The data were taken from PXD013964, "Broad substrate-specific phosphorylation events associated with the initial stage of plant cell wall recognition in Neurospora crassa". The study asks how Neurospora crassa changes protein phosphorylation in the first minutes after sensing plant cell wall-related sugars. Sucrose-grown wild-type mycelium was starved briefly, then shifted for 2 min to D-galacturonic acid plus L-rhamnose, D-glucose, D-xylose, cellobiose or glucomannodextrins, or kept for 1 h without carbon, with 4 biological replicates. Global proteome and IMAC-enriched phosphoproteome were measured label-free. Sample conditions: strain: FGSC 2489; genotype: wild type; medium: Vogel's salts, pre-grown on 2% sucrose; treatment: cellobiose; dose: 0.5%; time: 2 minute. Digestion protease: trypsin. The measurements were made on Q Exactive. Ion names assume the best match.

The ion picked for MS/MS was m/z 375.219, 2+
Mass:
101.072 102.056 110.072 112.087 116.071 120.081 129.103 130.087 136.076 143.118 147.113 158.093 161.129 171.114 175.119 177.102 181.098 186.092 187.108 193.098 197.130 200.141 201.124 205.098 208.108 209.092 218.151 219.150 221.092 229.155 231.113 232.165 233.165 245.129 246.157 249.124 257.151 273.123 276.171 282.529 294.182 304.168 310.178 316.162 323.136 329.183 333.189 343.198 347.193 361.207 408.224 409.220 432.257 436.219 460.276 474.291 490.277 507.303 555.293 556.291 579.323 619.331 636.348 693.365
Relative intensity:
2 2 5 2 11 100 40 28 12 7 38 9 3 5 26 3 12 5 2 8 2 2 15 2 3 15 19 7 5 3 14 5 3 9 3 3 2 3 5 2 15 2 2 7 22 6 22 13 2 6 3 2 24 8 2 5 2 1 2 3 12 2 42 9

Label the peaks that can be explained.
| m/z | ion |
|---|---|
| 175.119 | y1 +R |
| 246.157 | y2 +A |
| 333.189 | y3 +S |
| 432.257 | y4 +V |
| 579.323 | y5 +F |
| 636.348 | y6 +G |
| 171.114 | b2 +LG |
| 158.093 | y1-NH3 |
| 316.162 | y3-NH3 |
| 143.118 | a2 |
| 304.168 | int GFV |
| 112.087 | R-NH3 immonium |
| 120.081 | F immonium |

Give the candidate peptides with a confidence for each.
#1 LGFVSAR: 99%

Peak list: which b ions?
b2.